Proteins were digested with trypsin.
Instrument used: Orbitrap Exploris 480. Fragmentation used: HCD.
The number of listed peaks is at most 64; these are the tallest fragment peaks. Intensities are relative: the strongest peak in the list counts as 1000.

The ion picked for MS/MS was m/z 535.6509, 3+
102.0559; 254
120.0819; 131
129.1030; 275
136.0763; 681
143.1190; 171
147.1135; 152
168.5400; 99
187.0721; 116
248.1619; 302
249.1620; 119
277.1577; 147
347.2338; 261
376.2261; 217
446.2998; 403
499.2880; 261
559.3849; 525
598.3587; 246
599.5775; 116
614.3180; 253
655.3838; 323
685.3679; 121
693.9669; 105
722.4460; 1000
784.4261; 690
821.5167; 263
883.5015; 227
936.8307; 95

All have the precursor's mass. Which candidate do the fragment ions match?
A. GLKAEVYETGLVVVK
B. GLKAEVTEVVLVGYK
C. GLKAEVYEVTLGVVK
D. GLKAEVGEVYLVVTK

Candidate D, GLKAEVGEVYLVVTK.

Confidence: almost certain, 99%
Peak labels: 722.45 is y6; 784.43 is b8; 136.08 is immonium Y; 559.38 is y5; 446.30 is y4; 655.38 is b7; 248.16 is y2; 129.10 is y1-H2O; 821.52 is y7; 347.23 is y3; 499.29 is b5; 102.06 is immonium E; 598.36 is b6; 883.50 is b9; 376.23 is int(VYL); 143.12 is a2; 147.11 is y1; 277.16 is int(YL); 249.16 is int(YL-CO); 187.07 is int(GE)